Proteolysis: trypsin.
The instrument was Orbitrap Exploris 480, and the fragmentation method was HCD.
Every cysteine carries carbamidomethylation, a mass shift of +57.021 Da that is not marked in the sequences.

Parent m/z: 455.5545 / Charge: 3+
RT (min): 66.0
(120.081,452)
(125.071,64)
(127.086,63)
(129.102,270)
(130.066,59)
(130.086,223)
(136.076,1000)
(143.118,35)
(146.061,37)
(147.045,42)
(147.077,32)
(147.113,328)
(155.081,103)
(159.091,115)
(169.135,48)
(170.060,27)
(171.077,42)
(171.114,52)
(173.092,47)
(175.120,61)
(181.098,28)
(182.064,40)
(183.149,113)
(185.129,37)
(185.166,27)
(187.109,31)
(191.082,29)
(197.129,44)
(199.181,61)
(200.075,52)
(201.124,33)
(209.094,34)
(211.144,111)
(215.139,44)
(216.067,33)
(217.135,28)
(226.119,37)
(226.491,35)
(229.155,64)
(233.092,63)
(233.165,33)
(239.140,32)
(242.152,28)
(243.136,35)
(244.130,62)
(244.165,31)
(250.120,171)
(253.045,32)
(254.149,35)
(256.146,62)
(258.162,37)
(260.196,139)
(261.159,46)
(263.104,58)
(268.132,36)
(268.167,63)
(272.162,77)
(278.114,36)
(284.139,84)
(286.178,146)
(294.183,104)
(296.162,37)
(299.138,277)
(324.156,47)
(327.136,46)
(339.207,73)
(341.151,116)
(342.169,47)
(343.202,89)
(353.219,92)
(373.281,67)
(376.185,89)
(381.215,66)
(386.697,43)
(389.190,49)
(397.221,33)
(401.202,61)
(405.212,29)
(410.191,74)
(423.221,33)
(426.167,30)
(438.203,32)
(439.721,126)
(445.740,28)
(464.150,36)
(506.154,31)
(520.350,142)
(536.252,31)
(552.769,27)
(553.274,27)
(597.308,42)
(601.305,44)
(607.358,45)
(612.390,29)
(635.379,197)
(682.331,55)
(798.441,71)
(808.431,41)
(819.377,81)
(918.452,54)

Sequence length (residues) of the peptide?
Residues: 10.

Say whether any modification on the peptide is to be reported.
No, none to report.

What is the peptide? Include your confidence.
* YPWVHEQMFK, probability 0.99

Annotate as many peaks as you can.
y1 at 147.113, y2 at 294.183, y4 at 553.274, y5 at 682.331, y6 at 819.377, y6++ at 410.191, y7 at 918.452, y8++ at 552.769, y9++ at 601.305, y9+++ at 401.202, b5++ at 342.169, y1-H2O at 129.102, y1-NH3 at 130.086, y4-NH3 at 536.252, F immonium at 120.081, Y immonium at 136.076, W immonium at 159.091